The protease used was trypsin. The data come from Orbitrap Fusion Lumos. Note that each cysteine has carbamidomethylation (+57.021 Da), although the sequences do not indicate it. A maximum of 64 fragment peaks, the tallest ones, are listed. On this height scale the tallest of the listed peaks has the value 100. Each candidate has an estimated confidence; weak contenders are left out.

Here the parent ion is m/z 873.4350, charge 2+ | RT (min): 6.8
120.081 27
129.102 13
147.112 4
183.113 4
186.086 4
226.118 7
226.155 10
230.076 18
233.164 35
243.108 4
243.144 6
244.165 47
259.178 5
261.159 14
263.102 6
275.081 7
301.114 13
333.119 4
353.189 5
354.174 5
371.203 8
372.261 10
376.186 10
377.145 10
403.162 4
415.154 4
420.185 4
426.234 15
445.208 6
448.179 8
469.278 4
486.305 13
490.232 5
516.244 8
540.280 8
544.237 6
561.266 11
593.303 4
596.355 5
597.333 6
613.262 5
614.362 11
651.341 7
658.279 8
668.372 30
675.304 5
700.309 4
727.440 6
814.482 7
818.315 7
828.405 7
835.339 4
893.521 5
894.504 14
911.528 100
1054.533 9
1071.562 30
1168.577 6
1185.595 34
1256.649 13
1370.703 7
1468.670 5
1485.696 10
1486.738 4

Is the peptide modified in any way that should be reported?
No, none.

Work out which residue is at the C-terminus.
Lysine (K).

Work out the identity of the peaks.
147.112 y(1)
244.165 y(2)
372.261 y(3)
486.305 y(4)
614.362 y(5)
727.440 y(6)
814.482 y(7)
911.528 y(8)
1071.562 y(9)
1185.595 y(10)
593.303 y(10)²⁺
1256.649 y(11)
1370.703 y(12)
1485.696 y(13)
261.159 b(2)
376.186 b(3)
490.232 b(4)
561.266 b(5)
675.304 b(6)
835.339 b(7)
129.102 y(1)-H2O
226.155 y(2)-H2O
469.278 y(4)-NH3
597.333 y(5)-NH3
893.521 y(8)-H2O
894.504 y(8)-NH3
1054.533 y(9)-NH3
1168.577 y(10)-NH3
1468.670 y(13)-NH3
544.237 b(5)-NH3
658.279 b(6)-NH3
818.315 b(7)-NH3
233.164 a(2)
186.086 int. NA
230.076 int. DN
243.108 int. QN
243.144 int. NK
263.102 int. FD
275.081 int. NC
301.114 int. DNA
371.203 int. QNK
377.145 int. FDN
415.154 int. DNAN
426.234 int. PSLQ
448.179 int. FDNA
540.280 int. PSLQN
668.372 int. PSLQNK
120.081 Imm-F

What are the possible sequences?
#1 LFDNANCPSLQNKPK, 0.99

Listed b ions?
b2, b3, b4, b5, b6 and b7.

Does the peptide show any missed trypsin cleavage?
No.